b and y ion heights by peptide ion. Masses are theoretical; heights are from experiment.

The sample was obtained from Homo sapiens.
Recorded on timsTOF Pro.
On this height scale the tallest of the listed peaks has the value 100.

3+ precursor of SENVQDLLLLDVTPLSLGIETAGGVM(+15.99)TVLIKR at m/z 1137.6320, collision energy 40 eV
331.12 = 53 (b3);
430.19 = 100 (b4);
558.25 = 71 (b5);
673.28 = 54 (b6);
786.36 = 30 (b7);
837.48 = 95 (y16^2+);
876.53 = 50 (y7);
899.45 = 65 (b8);
986.07 = 52 (y19^2+);
1012.53 = 41 (b9);
1036.59 = 82 (y20^2+);
1125.61 = 84 (b10);
1143.64 = 81 (y22^2+);
1240.64 = 68 (b11);
1256.72 = 50 (y24^2+);
1597.91 = 64 (y30^2+)

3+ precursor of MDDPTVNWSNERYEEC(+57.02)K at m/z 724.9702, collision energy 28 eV
247.07 = 47 (b2);
362.10 = 58 (b3);
560.20 = 27 (b5);
607.76 = 57 (y9^2+);
659.27 = 13 (b6);
700.80 = 48 (y10^2+);
757.82 = 32 (y11^2+);
807.35 = 47 (y12^2+);
857.88 = 82 (y13^2+);
906.40 = 100 (y14^2+);
963.92 = 30 (y15^2+);
1021.43 = 62 (y16^2+)

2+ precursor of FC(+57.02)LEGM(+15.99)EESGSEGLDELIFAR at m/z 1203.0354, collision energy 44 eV
308.11 = 80 (b2);
393.22 = 67 (y3);
421.19 = 81 (b3);
506.31 = 100 (y4);
550.23 = 50 (b4);
607.25 = 6 (b5);
619.39 = 53 (y5);
754.29 = 41 (b6);
863.46 = 46 (y7);
883.33 = 15 (b7);
1012.38 = 17 (b8);
1033.57 = 35 (y9);
1099.41 = 6 (b9);
1162.61 = 29 (y10);
1306.66 = 7 (y12)

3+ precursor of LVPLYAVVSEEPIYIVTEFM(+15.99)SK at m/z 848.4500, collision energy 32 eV
657.29 = 62 (y5);
756.47 = 49 (b7);
758.34 = 100 (y6);
844.91 = 74 (y14^2+);
855.53 = 19 (b8);
857.41 = 60 (y7);
970.49 = 50 (y8);
1061.03 = 37 (y18^2+);
1200.65 = 26 (b11)

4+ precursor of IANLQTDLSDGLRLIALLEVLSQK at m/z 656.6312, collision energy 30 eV
275.17 = 42 (y2);
362.20 = 71 (y3);
408.74 = 100 (y7^2+);
475.29 = 97 (y4);
540.31 = 52 (b5);
574.36 = 42 (y5);
699.37 = 49 (b13^2+);
703.40 = 44 (y6);
812.46 = 83 (b15^2+);
816.48 = 62 (y7);
847.98 = 78 (b16^2+);
929.57 = 42 (y8)

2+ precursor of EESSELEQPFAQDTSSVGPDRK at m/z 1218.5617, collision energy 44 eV
418.24 = 7 (y3);
515.29 = 100 (y4);
671.38 = 68 (y6);
675.28 = 53 (b6);
946.50 = 50 (y9);
1504.74 = 7 (y14)